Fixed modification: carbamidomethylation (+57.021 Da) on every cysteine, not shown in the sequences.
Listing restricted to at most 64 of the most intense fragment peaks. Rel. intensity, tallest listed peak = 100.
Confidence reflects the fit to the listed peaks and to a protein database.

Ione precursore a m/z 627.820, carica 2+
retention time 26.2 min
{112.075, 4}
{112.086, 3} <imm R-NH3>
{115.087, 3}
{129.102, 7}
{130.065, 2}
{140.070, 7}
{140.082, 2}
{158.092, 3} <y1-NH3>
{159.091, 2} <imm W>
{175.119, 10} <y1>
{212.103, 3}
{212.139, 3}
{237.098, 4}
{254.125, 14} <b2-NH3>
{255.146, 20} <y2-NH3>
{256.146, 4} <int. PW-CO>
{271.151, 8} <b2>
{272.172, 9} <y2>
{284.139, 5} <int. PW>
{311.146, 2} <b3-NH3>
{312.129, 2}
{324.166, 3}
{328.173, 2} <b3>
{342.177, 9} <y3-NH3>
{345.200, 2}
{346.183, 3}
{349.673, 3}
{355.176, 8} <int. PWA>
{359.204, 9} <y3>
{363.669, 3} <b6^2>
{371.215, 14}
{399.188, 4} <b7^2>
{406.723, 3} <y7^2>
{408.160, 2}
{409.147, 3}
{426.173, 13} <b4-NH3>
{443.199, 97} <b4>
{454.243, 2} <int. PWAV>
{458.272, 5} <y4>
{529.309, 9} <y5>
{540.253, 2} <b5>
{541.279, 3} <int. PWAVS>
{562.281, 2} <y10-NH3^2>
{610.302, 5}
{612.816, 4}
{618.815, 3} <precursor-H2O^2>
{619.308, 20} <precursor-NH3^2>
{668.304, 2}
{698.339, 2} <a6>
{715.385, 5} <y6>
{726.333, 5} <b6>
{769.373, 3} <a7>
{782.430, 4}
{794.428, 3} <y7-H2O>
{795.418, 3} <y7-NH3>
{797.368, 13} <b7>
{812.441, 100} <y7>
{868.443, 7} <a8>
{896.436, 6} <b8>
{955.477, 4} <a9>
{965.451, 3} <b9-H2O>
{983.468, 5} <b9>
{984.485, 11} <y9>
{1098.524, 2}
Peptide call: NRGDPWAVSPR (prob. 99%)
Modifications: none
Chemical formula: C54H83N19O16
Theoretical neutral mass: 1253.6265 Da

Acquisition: Experimental condition: run type: standard. Ion dissociation was performed by HCD. Material: synthetic peptides.